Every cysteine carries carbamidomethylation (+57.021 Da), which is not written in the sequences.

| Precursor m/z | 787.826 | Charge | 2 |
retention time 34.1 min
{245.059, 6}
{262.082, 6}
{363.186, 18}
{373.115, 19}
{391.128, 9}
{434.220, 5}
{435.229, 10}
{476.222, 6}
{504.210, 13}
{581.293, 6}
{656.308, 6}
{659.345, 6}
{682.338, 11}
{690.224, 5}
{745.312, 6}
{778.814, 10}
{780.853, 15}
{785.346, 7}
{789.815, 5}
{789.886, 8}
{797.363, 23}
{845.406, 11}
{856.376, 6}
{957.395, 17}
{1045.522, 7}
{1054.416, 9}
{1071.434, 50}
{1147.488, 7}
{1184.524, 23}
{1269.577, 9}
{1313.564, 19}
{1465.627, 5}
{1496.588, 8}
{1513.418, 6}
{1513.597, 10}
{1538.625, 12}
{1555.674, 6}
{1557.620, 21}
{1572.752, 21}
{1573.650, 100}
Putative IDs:
  CTELNCDTFASEK	0.99
Modifications: only the fixed ones
Calculated monoisotopic mass: 1573.6389 Da
Bonds covered: 9 of 12
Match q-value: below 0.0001
Measured neutral mass: 1573.637 Da
Order not fixed by the main ion series: C1-T2, S11-K13
Peak assignments: {"262.08": "b2", "363.19": "y3", "373.12": "b3-H2O", "391.13": "b3", "434.22": "y4", "504.21": "b4", "581.29": "y5", "682.34": "y6", "778.81": "prec-H2O^2", "797.36": "y7", "957.40": "y8", "1054.42": "y9-NH3", "1071.43": "y9", "1184.52": "y10", "1313.56": "y11"}

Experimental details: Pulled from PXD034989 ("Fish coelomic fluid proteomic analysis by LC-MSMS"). Digestion: trypsin. Spectra were acquired on timsTOF Pro.